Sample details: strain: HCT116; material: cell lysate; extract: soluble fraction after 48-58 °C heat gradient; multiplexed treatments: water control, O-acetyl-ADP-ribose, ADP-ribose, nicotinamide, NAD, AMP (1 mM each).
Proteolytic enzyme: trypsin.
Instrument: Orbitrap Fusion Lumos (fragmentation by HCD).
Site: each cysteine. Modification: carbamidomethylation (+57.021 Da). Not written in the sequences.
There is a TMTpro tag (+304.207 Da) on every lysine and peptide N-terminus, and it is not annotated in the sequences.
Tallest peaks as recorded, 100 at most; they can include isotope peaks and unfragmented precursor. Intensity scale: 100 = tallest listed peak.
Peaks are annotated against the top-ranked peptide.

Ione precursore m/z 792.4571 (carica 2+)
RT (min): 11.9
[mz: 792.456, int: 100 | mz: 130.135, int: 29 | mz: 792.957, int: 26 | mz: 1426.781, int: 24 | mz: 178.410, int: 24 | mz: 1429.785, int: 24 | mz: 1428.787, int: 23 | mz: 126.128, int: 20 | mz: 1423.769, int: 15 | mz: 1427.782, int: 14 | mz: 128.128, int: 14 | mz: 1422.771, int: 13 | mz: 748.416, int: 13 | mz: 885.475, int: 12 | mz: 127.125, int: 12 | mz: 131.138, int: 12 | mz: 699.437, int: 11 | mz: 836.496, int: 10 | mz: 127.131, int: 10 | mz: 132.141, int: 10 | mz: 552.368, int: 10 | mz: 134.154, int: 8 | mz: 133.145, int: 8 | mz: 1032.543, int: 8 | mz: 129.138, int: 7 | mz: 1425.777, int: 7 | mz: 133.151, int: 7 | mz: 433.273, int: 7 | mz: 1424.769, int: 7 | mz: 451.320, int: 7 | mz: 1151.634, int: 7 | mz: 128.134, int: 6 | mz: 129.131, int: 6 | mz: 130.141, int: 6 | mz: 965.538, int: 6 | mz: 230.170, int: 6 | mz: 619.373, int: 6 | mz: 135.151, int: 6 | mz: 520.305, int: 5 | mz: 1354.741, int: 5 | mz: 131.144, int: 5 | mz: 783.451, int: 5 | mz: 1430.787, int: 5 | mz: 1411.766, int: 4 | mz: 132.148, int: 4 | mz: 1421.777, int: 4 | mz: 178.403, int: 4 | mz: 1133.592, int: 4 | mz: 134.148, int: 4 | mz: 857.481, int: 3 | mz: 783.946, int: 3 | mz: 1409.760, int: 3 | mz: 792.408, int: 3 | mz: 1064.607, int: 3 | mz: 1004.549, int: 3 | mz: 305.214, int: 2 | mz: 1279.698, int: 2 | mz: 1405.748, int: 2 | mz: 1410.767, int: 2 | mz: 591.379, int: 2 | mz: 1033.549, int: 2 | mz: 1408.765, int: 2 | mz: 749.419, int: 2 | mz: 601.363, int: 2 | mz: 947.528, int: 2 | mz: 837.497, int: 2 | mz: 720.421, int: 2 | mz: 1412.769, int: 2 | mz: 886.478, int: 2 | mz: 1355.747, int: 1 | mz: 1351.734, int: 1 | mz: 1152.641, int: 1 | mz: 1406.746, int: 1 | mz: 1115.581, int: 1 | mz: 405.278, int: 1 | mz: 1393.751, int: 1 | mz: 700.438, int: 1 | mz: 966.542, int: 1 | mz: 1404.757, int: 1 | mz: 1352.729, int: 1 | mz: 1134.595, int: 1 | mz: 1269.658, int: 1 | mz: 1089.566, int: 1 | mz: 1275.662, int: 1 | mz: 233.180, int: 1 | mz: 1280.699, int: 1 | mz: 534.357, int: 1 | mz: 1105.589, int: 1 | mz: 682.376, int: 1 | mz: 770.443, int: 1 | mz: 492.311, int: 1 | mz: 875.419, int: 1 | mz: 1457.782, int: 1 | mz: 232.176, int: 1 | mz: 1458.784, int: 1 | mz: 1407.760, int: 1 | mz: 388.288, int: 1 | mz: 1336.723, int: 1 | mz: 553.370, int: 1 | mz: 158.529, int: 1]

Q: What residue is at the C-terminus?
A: The residue is lysine (K).

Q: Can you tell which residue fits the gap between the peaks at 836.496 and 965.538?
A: The match is glutamate (E): gap 129.042, residue mass 129.043.

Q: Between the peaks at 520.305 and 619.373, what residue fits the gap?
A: The two peaks differ by 99.068; this matches valine (V), residue mass 99.068.

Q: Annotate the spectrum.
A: 792.456 (precursor(2+)) | 130.135 (reporter ion) | 792.957 (precursor(2+) 13C) | 126.128 (reporter ion) | 128.128 (reporter ion) | 748.416 (b4) | 885.475 (b5) | 127.125 (reporter ion) | 131.138 (reporter ion) | 699.437 (y3) | 836.496 (y4) | 127.131 (reporter ion) | 132.141 (reporter ion) | 552.368 (y2) | 134.154 (reporter ion) | 133.145 (reporter ion) | 1032.543 (b6) | 129.138 (reporter ion) | 133.151 (reporter ion) | 433.273 (b1) | 451.320 (y1) | 1151.634 (y7) | 128.134 (reporter ion) | 129.131 (reporter ion) | 130.141 (reporter ion) | 965.538 (y5) | 619.373 (b3) | 135.151 (reporter ion) | 520.305 (b2) | 131.144 (reporter ion) | 783.451 (precursor-H2O(2+)) | 132.148 (reporter ion) | 1133.592 (b7) | 134.148 (reporter ion) | 857.481 (a5) | 783.946 (precursor-H2O(2+) 13C) | 1064.607 (y6) | 1004.549 (a6) | 305.214 (intact tag) | 591.379 (a3) | 1033.549 (b6 13C) | 749.419 (b4 13C) | 601.363 (b3-H2O) | 947.528 (y5-H2O) | 837.497 (y4 13C) | 720.421 (a4) | 886.478 (b5 13C) | 1152.641 (y7 13C) | 1115.581 (b7-H2O) | 405.278 (a1) | 700.438 (y3 13C) | 966.542 (y5 13C) | 1134.595 (b7 13C) | 534.357 (y2-H2O) | 1105.589 (a7) | 492.311 (a2) | 553.370 (y2 13C)

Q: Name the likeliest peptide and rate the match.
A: QSVEHFTK (0.99)

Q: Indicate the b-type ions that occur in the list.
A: b1, b2, b3, b4, b5, b6 and b7.

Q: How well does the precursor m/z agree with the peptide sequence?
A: Theoretical m/z 792.4555; mass error +2.0 ppm.